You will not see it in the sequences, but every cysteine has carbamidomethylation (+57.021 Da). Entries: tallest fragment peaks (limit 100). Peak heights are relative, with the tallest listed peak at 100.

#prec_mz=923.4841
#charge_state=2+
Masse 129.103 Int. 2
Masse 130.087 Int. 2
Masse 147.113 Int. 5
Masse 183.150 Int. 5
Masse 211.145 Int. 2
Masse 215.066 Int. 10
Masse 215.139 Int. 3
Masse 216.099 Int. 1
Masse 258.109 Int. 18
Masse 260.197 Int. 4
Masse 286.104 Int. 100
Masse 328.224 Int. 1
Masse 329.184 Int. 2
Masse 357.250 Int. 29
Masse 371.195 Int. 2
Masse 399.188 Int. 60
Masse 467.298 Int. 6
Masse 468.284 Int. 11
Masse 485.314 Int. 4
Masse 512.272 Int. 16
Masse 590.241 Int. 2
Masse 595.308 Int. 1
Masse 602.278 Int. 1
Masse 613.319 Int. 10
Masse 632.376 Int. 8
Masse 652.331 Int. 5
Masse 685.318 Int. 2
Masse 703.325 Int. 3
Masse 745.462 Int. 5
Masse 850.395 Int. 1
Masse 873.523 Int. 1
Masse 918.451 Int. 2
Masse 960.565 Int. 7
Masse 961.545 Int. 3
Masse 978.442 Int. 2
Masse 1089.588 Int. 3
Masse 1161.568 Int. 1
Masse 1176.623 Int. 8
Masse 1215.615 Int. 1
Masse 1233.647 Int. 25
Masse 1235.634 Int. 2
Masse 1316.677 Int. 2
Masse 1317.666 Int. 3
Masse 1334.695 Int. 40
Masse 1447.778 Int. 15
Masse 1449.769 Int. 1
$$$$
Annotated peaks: 286.104 b3, 399.188 b4, 1334.695 y12, 357.250 y3, 1233.647 y11, 258.109 a3, 512.272 b5, 1447.778 y13, 468.284 y4-NH3, 215.066 b2, 613.319 b6, 632.376 y5, 1176.623 y10, 467.298 y4-H2O, 652.331 b7-H2O, 147.113 y1, 183.150 internal-PL-CO, 745.462 y6, 485.314 y4, 260.197 y2, 215.139 internal-IT, 1089.588 y9, 1317.666 y12-NH3, 130.087 y1-NH3, 371.195 a4, 1316.677 y12-H2O, 329.184 internal-SQL, 129.103 y1-H2O, 211.145 internal-PL, 595.308 b6-H2O, 328.224 internal-LIT, 216.099 internal-SQ, 873.523 y7
Proposed peptide: (+42.01)-GDALITGSESQLFQPLK
Estimated confidence: very high
Modified residues: acetylation on the N-terminus | Chemical formula: C82H132N20O28 | Precursor error: +0.9 ppm | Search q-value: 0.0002 | Stretches of unproven order: G1-D2, E9-S10

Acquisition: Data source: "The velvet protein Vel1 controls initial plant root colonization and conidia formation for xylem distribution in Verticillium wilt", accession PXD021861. The biological material was derived from Verticillium dahliae JR2. Sample details: strain: JR2; material: mycelium; medium: potato dextrose medium; time: 72 h growth; extract: GFP-Trap affinity pull-down. Protein digestion was performed with trypsin. The instrument was Q Exactive HF. The software merged each recognised isotope cluster into one peak at charge 1.